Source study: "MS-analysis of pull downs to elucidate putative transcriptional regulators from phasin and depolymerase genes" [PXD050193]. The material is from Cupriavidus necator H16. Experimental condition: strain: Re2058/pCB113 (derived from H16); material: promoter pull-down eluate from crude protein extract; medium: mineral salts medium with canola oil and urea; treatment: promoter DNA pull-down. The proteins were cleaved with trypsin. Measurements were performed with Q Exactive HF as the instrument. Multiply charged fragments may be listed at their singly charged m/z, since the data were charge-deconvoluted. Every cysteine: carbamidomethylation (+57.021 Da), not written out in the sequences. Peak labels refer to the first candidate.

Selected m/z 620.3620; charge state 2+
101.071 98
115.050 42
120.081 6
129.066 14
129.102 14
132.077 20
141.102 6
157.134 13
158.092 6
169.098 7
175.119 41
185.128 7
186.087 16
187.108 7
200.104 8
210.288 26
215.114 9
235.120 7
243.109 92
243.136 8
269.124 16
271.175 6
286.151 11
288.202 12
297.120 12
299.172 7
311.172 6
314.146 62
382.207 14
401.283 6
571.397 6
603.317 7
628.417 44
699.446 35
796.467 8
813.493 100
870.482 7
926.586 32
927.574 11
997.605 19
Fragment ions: imm. Q at 101.071 | b2 at 115.050 | internal AG at 129.066 | internal AI-CO at 157.134 | y1-NH3 at 158.092 | y1 at 175.119 | internal AI at 185.128 | internal GQ at 186.087 | internal QA at 200.104 | a3 at 215.114 | b3 at 243.109 | y2-NH3 at 271.175 | a4 at 286.151 | y2 at 288.202 | b4-NH3 at 297.120 | internal AIN at 299.172 | b4 at 314.146 | y3 at 401.283 | y5 at 571.397 | y6 at 628.417 | y7 at 699.446 | y8-NH3 at 796.467 | y8 at 813.493 | y9 at 926.586 | y10 at 997.605
Plausible peptides:
#1 GGQAINAGGIIIR	99%
Precursor error: -0.1 ppm
Intensity explained: 81%
Bonds covered: 10 of 12
Species: Cupriavidus necator
Measured neutral mass: 1238.709 Da
Peptide ends: one end was not made by the enzyme
Order not fixed by the main ion series: G9-I10